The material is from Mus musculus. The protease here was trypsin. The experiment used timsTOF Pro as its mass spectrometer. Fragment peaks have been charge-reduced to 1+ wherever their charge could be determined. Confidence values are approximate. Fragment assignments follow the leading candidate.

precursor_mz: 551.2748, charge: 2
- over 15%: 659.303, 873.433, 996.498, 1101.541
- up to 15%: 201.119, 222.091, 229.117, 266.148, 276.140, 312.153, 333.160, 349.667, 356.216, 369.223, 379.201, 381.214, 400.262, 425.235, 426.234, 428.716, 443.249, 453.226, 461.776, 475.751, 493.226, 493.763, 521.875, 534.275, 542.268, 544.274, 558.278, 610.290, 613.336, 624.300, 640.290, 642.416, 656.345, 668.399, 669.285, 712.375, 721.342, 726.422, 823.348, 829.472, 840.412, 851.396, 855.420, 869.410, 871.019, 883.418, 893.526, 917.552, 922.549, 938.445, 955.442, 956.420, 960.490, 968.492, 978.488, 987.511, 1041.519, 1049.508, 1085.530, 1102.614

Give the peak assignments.
mz,ion
381.21,y3 +FSK
544.27,y4 +Y
659.30,y5 +D
873.43,y6 +K[hydroxyisobutyryl]
493.76,y7(2+) +L
229.12,b2 +DL
443.25,b3 +K[hydroxyisobutyryl]
558.28,b4 +D
721.34,b5 +Y
955.44,b7 +FS
855.42,y6-H2O
425.24,b3-H2O
542.27,precursor-H2O(2+)
1101.54,precursor
493.23,internal K[hydroxyisobutyryl]DY

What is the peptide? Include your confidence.
DLK[hydroxyisobutyryl]DYFSK [good, 90%]

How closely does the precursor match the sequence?
Error in ppm: -3.6 (calculated m/z 551.2768).

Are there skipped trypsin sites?
Count: 0.